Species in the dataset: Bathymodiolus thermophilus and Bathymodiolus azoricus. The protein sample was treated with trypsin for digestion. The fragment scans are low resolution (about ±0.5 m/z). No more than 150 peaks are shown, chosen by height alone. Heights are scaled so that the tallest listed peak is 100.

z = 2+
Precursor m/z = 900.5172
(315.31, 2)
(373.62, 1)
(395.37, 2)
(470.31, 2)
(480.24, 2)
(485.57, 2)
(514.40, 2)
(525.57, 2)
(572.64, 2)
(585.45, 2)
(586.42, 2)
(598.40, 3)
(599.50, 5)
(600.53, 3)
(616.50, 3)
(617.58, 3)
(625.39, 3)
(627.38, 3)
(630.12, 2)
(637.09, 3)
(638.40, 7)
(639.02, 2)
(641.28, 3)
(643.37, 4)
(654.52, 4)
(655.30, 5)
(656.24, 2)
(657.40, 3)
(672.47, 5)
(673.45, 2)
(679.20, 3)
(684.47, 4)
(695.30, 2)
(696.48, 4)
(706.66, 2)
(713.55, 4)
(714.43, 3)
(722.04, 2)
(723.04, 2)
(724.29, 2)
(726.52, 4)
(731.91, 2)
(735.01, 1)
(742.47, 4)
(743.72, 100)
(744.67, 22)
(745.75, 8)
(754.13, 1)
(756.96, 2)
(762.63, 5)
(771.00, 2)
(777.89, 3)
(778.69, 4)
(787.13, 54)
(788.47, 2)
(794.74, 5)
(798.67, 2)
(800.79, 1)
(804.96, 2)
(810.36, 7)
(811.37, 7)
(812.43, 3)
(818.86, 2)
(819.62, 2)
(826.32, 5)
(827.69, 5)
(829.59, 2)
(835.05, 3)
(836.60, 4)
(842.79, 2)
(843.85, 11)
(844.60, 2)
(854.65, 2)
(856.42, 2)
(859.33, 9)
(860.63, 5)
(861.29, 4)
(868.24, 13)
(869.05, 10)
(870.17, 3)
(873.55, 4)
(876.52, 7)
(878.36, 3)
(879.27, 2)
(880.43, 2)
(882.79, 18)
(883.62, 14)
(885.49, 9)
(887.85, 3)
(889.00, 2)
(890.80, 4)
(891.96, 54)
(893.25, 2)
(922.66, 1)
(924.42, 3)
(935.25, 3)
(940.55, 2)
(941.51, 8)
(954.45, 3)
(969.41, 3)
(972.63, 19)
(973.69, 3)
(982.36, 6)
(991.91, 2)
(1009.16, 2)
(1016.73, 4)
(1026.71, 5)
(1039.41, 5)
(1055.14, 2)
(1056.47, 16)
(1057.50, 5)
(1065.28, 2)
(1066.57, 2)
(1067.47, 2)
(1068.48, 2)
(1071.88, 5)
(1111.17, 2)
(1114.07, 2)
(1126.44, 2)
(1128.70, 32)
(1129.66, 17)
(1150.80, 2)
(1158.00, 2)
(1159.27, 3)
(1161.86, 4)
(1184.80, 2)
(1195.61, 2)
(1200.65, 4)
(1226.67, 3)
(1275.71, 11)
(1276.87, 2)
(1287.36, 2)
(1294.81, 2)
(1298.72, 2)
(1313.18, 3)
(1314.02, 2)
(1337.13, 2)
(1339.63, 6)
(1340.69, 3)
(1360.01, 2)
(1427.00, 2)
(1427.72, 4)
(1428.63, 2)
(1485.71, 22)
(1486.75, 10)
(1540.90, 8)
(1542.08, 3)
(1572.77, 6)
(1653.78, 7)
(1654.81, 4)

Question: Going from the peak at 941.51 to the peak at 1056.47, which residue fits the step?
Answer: The peaks are 114.96 apart, matching aspartate (D) with residue mass 115.03.

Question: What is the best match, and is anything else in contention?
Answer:
1. NLSPLFGVIDKQDIIK | 99%

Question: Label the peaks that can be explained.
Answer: 470.31 y4-H2O, 598.40 y5-H2O, 616.50 y5, 655.30 b6-NH3, 656.24 b6-NH3 13C, 672.47 b6, 673.45 b6 13C, 726.52 y6-H2O, 743.72 y13 2+, 787.13 y14 2+, 810.36 b8-H2O, 811.37 b8-NH3, 812.43 b8-NH3 13C, 843.85 y15 2+, 859.33 y7, 891.96 parent-H2O 2+, 924.42 b9-NH3, 941.51 b9, 954.45 y8-H2O, 972.63 y8, 973.69 y8 13C, 1056.47 b10, 1057.50 b10 13C, 1128.70 y10, 1129.66 y10 13C, 1275.71 y11, 1276.87 y11 13C, 1427.72 b13, 1428.63 b13 13C, 1485.71 y13, 1486.75 y13 13C, 1540.90 b14, 1542.08 b14 13C, 1572.77 y14, 1653.78 b15, 1654.81 b15 13C